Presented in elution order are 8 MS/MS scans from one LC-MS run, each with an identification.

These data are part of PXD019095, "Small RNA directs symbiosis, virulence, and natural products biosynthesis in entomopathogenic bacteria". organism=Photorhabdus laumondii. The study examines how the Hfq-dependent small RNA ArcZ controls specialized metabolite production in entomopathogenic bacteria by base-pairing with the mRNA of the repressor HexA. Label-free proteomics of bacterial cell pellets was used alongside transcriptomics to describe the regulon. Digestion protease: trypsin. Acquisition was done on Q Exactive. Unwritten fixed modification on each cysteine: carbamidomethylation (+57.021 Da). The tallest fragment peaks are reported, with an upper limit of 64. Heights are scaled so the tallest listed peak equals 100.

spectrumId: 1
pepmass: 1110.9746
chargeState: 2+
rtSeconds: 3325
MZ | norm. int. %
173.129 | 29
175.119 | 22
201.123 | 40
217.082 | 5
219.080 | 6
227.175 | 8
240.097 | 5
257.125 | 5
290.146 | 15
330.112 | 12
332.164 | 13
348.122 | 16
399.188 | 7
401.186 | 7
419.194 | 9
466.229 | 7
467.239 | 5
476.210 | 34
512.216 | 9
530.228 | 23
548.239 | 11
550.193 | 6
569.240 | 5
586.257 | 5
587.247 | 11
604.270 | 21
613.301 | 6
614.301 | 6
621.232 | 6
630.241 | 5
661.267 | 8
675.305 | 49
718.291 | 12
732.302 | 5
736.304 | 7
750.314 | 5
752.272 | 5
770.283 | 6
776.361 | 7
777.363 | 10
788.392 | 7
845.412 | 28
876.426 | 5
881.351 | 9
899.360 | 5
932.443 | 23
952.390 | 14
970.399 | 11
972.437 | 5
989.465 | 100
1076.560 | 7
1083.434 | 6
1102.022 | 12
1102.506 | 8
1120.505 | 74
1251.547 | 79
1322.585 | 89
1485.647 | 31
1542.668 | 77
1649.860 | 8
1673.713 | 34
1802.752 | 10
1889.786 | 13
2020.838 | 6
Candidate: TVMSEMGYAMMGSGIAQGEDR
Assignment confidence: 99%
Alternatives: n/a
Formula: C89H145N25O33S4; Monoisotopic mass: 2219.9319 Da; Precursor mass error: +1.2 ppm; Cleavages seen: 19 of 20
Matched peaks: 175.119 y(1), 290.146 y(2), 476.210 y(4), 604.270 y(5), 675.305 y(6), 788.392 y(7), 845.412 y(8), 932.443 y(9), 989.465 y(10), 1120.505 y(11), 1251.547 y(12), 1322.585 y(13), 1485.647 y(14), 1542.668 y(15), 1673.713 y(16), 1889.786 y(18), 2020.838 y(19), 201.123 b(2), 332.164 b(3), 419.194 b(4), 548.239 b(5), 736.304 b(7), 899.360 b(8), 970.399 b(9), 1802.752 b(18), 586.257 y(5)-18, 587.247 y(5)-17, 972.437 y(10)-17, 401.186 b(4)-18, 530.228 b(5)-18, 661.267 b(6)-18, 718.291 b(7)-18, 881.351 b(8)-18, 952.390 b(9)-18, 1083.434 b(10)-18, 173.129 a(2), 217.082 internal-SE, 219.080 internal-MS, 257.125 internal-AQG, 330.112 internal-MSE-18, 348.122 internal-MSE

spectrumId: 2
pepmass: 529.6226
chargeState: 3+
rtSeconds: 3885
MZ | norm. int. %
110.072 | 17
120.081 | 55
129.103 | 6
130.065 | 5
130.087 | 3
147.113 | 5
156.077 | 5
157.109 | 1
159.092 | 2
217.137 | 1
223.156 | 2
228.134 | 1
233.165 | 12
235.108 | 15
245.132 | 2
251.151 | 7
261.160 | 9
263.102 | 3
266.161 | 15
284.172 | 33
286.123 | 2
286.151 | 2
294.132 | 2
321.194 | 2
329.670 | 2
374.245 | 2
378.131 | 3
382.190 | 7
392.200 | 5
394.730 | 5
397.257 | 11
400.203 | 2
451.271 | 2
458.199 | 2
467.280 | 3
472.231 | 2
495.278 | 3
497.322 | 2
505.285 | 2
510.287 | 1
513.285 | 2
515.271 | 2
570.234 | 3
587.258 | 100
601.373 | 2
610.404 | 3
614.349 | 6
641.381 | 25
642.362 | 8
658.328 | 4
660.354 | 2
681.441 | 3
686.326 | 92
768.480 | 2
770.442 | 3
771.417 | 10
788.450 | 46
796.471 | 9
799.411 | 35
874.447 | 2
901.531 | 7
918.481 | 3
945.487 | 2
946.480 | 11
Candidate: REWDVIFLMLHK
Assignment confidence: 99%
Alternatives: n/a
Formula: C75H115N19O17S; Monoisotopic mass: 1585.8439 Da; Precursor mass error: +1.3 ppm; Cleavages seen: 9 of 11
Matched peaks: 147.113 y(1), 284.172 y(2), 397.257 y(3), 641.381 y(5), 321.194 y(5)(2+), 788.450 y(6), 394.730 y(6)(2+), 901.531 y(7), 451.271 y(7)(2+), 286.151 b(2), 472.231 b(3), 587.258 b(4), 294.132 b(4)(2+), 686.326 b(5), 799.411 b(6), 946.480 b(7), 129.103 y(1)-18, 130.087 y(1)-17, 266.161 y(2)-18, 510.287 y(4)-18, 771.417 y(6)-17, 570.234 b(4)-17, 658.328 a(5), 918.481 a(7), 217.137 internal-LM-28, 223.156 internal-LH-28, 233.165 internal-IF-28, 245.132 internal-LM, 251.151 internal-LH, 261.160 internal-IF, 374.245 internal-IFL, 382.190 internal-MLH, 392.200 internal-FLM, 495.278 internal-LMLH, 505.285 internal-IFLM, 110.072 imm H, 120.081 imm F, 159.092 imm W

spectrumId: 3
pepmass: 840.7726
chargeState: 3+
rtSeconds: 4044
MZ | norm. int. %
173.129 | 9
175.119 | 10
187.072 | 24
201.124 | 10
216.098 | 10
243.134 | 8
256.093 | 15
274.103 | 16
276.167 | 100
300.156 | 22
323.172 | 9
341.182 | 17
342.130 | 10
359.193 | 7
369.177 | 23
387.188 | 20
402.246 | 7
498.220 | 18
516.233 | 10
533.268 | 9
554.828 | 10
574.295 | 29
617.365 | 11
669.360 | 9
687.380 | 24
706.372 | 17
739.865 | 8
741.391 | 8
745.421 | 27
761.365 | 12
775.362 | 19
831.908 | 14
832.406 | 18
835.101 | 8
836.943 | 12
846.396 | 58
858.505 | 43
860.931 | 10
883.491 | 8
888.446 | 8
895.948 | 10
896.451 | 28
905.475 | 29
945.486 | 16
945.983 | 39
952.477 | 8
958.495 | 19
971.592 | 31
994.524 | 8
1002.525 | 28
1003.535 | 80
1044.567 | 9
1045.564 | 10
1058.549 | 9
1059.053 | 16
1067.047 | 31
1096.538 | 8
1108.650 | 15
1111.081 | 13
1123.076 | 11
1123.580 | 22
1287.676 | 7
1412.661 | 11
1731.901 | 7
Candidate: GEISQPVHSSFGWHLIQLLDTR
Assignment confidence: 99%
Alternatives: n/a
Formula: C114H174N32O33; Monoisotopic mass: 2519.2921 Da; Precursor mass error: +1.5 ppm; Cleavages seen: 13 of 21
Matched peaks: 175.119 y(1), 276.167 y(2), 617.365 y(5), 745.421 y(6), 858.505 y(7), 971.592 y(8), 1108.650 y(9), 554.828 y(9)(2+), 836.943 y(14)(2+), 905.475 y(15)(2+), 1003.535 y(17)(2+), 1111.081 y(19)(2+), 187.072 b(2), 300.156 b(3), 387.188 b(4), 1412.661 b(13), 775.362 b(14)(2+), 831.908 b(15)(2+), 888.446 b(16)(2+), 952.477 b(17)(2+), 1123.076 b(20)(2+), 994.524 y(17)-18(2+), 1059.053 y(18)-17(2+), 369.177 b(4)-18, 498.220 b(5)-17, 359.193 a(4), 835.101 parent-17(3+), 173.129 internal-IS-28, 201.124 internal-IS, 216.098 internal-SQ, 243.134 internal-EI, 832.406 b(15)(2+) M+1, 1123.580 b(20)(2+) M+1

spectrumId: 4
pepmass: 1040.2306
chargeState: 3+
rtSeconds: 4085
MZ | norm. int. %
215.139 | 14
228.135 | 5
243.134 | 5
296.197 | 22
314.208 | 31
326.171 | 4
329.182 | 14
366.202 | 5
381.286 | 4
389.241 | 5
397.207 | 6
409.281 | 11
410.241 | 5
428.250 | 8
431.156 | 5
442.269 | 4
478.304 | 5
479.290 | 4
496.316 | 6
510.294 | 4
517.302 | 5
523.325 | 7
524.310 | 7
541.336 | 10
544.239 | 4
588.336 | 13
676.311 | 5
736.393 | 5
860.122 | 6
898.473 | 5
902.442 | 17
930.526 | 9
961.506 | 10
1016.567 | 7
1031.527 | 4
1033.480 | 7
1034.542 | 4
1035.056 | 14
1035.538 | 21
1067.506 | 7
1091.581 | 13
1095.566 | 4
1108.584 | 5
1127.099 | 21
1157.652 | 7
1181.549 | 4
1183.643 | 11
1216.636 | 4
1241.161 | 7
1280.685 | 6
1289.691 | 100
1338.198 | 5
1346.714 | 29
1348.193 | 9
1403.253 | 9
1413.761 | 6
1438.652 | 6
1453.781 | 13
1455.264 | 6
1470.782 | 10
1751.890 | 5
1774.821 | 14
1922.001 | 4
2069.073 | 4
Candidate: VLTLNPDIAIFGLSGHGPGKDSELVAQLEK
Assignment confidence: 99%
Alternatives: n/a
Formula: C140H228N36O44; Monoisotopic mass: 3117.6710 Da; Precursor mass error: -0.3 ppm; Cleavages seen: 18 of 29
Matched peaks: 389.241 y(3), 517.302 y(4), 588.336 y(5), 1016.567 y(9), 1413.761 y(13), 1470.782 y(14), 1751.890 y(17), 1922.001 y(19), 961.506 y(19)(2+), 2069.073 y(20), 1091.581 y(21)(2+), 1127.099 y(22)(2+), 1183.643 y(23)(2+), 1241.161 y(24)(2+), 1289.691 y(25)(2+), 1346.714 y(26)(2+), 1403.253 y(27)(2+), 1453.781 y(28)(2+), 314.208 b(3), 541.336 b(5), 1216.636 b(24)(2+), 1280.685 y(25)-18(2+), 1338.198 y(26)-17(2+), 296.197 b(3)-18, 409.281 b(4)-18, 523.325 b(5)-18, 524.310 b(5)-17, 736.393 b(7)-17, 215.139 internal-LT, 228.135 internal-LN, 243.134 internal-EL, 326.171 internal-PDI, 329.182 internal-TLN, 397.207 internal-PDIA, 442.269 internal-LTLN, 510.294 internal-PDIAI

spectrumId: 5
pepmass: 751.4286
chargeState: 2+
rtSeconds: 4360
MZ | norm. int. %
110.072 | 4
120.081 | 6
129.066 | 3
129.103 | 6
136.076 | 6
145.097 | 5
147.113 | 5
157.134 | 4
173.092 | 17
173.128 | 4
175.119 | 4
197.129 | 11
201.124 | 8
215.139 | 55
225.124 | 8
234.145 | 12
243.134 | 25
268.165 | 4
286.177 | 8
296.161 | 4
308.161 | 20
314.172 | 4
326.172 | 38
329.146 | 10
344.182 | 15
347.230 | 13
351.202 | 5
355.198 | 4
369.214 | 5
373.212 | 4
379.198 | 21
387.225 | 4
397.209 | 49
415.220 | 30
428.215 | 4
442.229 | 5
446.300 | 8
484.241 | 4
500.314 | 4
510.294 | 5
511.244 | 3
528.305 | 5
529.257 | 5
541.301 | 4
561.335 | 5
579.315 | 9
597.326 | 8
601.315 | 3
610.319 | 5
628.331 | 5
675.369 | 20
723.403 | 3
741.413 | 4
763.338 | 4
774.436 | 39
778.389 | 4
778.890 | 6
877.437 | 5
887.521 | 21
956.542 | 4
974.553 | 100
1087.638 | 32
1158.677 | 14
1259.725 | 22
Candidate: EITAISIVNDVLSK
Assignment confidence: 99%
Alternatives: n/a
Formula: C66H116N16O23; Monoisotopic mass: 1500.8399 Da; Precursor mass error: +1.8 ppm; Cleavages seen: 11 of 13
Matched peaks: 147.113 y(1), 234.145 y(2), 347.230 y(3), 446.300 y(4), 675.369 y(6), 774.436 y(7), 887.521 y(8), 974.553 y(9), 1087.638 y(10), 1158.677 y(11), 1259.725 y(12), 243.134 b(2), 344.182 b(3), 415.220 b(4), 528.305 b(5), 129.103 y(1)-18, 956.542 y(9)-18, 225.124 b(2)-18, 326.172 b(3)-18, 397.209 b(4)-18, 510.294 b(5)-18, 597.326 b(6)-18, 215.139 a(2), 387.225 a(4), 500.314 a(5), 145.097 internal-TA-28, 173.092 internal-TA, 173.128 internal-IS-28, 201.124 internal-IS, 268.165 internal-ITA-18, 286.177 internal-ITA, 329.146 internal-VND, 373.212 internal-TAIS, 428.215 internal-VNDV, 442.229 internal-IVND

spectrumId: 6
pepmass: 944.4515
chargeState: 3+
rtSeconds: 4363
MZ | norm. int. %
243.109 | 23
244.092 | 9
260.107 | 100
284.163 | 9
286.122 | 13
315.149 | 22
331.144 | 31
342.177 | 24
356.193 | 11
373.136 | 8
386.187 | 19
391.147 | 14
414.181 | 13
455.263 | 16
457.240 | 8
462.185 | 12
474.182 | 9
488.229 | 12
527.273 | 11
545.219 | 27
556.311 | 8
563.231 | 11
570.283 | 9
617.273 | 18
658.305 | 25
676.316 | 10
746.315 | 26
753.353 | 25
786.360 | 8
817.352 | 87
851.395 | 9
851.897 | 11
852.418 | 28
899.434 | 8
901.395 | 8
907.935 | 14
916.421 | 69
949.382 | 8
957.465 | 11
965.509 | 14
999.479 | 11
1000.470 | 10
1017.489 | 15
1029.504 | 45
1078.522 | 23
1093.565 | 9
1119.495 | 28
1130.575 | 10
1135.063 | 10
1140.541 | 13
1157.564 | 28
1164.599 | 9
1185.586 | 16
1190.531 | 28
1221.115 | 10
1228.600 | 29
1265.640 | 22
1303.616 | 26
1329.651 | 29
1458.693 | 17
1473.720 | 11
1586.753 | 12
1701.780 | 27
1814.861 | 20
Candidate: MGAMATINQVIDQETAQLVAEEM(ox)GHK
Assignment confidence: 99%
Alternatives: n/a
Formula: C117H195N33O42S3; Monoisotopic mass: 2830.3300 Da; Precursor mass error: +1.0 ppm; Cleavages seen: 19 of 25
Matched peaks: 488.229 y(4), 617.273 y(5), 746.315 y(6), 817.352 y(7), 916.421 y(8), 1029.504 y(9), 1157.564 y(10), 1228.600 y(11), 1329.651 y(12), 1458.693 y(13), 1586.753 y(14), 1701.780 y(15), 851.395 y(15)(2+), 1814.861 y(16), 907.935 y(16)(2+), 957.465 y(17)(2+), 1078.522 y(19)(2+), 1135.063 y(20)(2+), 1185.586 y(21)(2+), 1221.115 y(22)(2+), 260.107 b(3), 391.147 b(4), 462.185 b(5), 563.231 b(6), 676.316 b(7), 1017.489 b(10), 1130.575 b(11), 753.353 y(7)-64, 852.418 y(8)-64, 965.509 y(9)-64, 1093.565 y(10)-64, 1140.541 y(10)-17, 570.283 y(10)-18(2+), 1164.599 y(11)-64, 1265.640 y(12)-64, 373.136 b(4)-18, 545.219 b(6)-18, 658.305 b(7)-18, 901.395 b(9)-17, 999.479 b(10)-18, 1000.470 b(10)-17, 243.109 internal-NQ, 244.092 internal-DQ, 331.144 internal-GAMA, 342.177 internal-NQV, 356.193 internal-INQ, 455.263 internal-INQV, 457.240 internal-TINQ, 474.182 internal-DQET, 851.897 y(15)(2+) M+1

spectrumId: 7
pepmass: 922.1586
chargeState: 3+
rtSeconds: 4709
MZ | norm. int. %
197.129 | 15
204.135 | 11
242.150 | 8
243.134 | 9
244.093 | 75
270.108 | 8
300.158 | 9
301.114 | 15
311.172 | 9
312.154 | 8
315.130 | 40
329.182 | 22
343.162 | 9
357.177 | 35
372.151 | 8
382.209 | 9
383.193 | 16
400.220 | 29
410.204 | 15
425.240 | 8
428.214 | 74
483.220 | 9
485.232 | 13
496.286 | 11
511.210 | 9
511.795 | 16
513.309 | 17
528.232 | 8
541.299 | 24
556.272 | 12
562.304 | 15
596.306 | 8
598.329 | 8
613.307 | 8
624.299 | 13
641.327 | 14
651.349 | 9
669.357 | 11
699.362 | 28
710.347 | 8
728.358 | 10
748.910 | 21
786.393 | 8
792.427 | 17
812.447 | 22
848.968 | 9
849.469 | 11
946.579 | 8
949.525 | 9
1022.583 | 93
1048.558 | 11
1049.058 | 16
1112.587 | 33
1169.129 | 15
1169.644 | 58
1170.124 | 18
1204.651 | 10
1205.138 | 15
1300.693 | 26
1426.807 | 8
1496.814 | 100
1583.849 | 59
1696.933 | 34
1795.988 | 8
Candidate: GGEIALGAGNEVLSPVMFPILHNMLGK
Assignment confidence: 99%
Alternatives: n/a
Formula: C124H202N32O35S2; Monoisotopic mass: 2763.4452 Da; Precursor mass error: +3.2 ppm; Cleavages seen: 16 of 26
Matched peaks: 204.135 y(2), 562.304 y(5), 699.362 y(6), 812.447 y(7), 1022.583 y(9), 511.795 y(9)(2+), 1169.644 y(10), 1300.693 y(11), 1496.814 y(13), 748.910 y(13)(2+), 1583.849 y(14), 792.427 y(14)(2+), 1696.933 y(15), 848.968 y(15)(2+), 1795.988 y(16), 1048.558 y(19)(2+), 1112.587 y(21)(2+), 1169.129 y(22)(2+), 1204.651 y(23)(2+), 244.093 b(3), 357.177 b(4), 428.214 b(5), 541.299 b(6), 669.357 b(8), 410.204 b(5)-18, 651.349 b(8)-18, 329.182 a(4), 400.220 a(5), 513.309 a(6), 197.129 internal-PV, 242.150 internal-ALG, 243.134 internal-EI, 300.158 internal-GEI, 301.114 internal-GNE, 343.162 internal-NEV, 372.151 internal-AGNE, 849.469 y(15)(2+) M+1, 1049.058 y(19)(2+) M+1, 1205.138 y(23)(2+) M+1

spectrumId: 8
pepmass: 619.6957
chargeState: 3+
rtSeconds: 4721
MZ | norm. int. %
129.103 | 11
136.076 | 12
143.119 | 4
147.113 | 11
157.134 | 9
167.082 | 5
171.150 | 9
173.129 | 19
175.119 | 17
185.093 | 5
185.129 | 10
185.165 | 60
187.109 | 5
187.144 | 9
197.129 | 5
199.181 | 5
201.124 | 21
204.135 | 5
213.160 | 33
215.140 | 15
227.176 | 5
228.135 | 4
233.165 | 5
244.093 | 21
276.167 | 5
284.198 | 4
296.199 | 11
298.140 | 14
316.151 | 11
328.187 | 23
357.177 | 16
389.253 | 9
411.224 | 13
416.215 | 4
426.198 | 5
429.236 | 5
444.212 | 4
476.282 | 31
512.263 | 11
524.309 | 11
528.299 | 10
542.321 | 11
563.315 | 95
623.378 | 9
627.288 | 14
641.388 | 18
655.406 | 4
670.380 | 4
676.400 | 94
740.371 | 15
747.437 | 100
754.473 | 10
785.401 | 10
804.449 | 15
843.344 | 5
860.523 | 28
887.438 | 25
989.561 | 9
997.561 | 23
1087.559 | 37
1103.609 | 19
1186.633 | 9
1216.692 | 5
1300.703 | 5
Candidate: VLDVTLLNELALSSLTR
Assignment confidence: 98%
Alternatives: n/a
Formula: C82H145N21O27; Monoisotopic mass: 1856.0619 Da; Precursor mass error: +1.8 ppm; Cleavages seen: 14 of 16
Matched peaks: 175.119 y(1), 276.167 y(2), 389.253 y(3), 476.282 y(4), 563.315 y(5), 676.400 y(6), 747.437 y(7), 860.523 y(8), 989.561 y(9), 1103.609 y(10), 1216.692 y(11), 213.160 b(2), 328.187 b(3), 528.299 b(5), 641.388 b(6), 754.473 b(7), 997.561 b(9), 623.378 b(6)-18, 185.165 a(2), 157.134 internal-LA-28, 173.129 internal-VT-28, 185.129 internal-LA, 187.144 internal-TL-28, 197.129 internal-TL-18, 199.181 internal-LL-28, 201.124 internal-VT, 215.140 internal-TL, 227.176 internal-LL, 228.135 internal-LN, 244.093 internal-NE, 298.140 internal-DVT-18, 316.151 internal-DVT, 357.177 internal-LNE, 429.236 internal-LDVT